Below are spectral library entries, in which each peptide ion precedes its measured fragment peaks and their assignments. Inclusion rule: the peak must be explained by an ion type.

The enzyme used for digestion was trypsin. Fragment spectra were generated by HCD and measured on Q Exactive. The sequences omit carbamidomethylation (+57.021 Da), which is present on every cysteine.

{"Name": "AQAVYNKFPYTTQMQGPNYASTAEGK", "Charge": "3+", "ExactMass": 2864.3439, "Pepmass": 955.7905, "peakList": [[1094.511, 100, "y11"], [271.140, 90, "b3"], [200.103, 73, "b2"], [1037.487, 53, "y10"], [922.478, 35, "b8"], [1205.543, 34, "y12-NH3"], [663.332, 33, "y7"], [1353.611, 31, "y13"], [592.293, 31, "y6"], [204.134, 25, "y2"], [1222.572, 24, "y12"], [826.393, 23, "y8"], [370.208, 23, "b4"], [342.213, 17, "a4"], [505.265, 16, "y5"], [404.212, 16, "y4"], [212.103, 15, "internal PN"], [1182.593, 13, "b10"], [315.165, 13, "y3-H2O"], [406.209, 13, "internal YNK"], [553.279, 13, "internal YNKF"], [333.176, 12, "y3"], [362.170, 12, "internal PYT"], [904.466, 12, "b8-H2O"], [905.450, 11, "b8-NH3"], [591.279, 11, "internal PYTTQ"], [1943.867, 11, "y18"], [230.113, 7, "internal TQ"], [775.411, 7, "b7"]]}
Chance of being right: 0.99